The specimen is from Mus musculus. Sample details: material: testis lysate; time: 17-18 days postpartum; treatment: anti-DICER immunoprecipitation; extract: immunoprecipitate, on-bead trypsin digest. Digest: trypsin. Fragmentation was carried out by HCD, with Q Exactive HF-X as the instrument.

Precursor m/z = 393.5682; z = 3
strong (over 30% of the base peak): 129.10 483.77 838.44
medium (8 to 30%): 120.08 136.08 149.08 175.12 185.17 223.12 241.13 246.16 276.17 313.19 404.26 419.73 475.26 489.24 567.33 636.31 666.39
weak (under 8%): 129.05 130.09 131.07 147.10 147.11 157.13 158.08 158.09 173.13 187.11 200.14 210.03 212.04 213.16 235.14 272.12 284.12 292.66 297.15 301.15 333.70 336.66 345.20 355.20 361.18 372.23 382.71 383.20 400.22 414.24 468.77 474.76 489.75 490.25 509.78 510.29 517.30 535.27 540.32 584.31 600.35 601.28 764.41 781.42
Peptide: VIKGDVYKTR
Match confidence: almost certain, 99%
Elemental formula: C53H91N15O15
Calculated monoisotopic mass: 1177.6819 Da
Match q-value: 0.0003
Measured neutral mass: 1177.683 Da
Stretches of unproven order: none
Peak assignments:
- y8++, 483.77
- y7+, 838.44
- a2+, 185.17
- y1+, 175.12
- y4+, 567.33
- Imm-Y, 136.08
- y3+, 404.26
- y7++, 419.73
- y8-NH3++, 475.26
- y5+, 666.39
- y2+, 276.17
- int(KGD), 301.15
- y6+, 781.42
- int(GDV), 272.12
- y9++, 540.32
- y5++, 333.70
- b2+, 213.16
- y8-H2O++, 474.76
- int(KGDV), 400.22
- y1-NH3+, 158.09
- int(IKGD), 414.24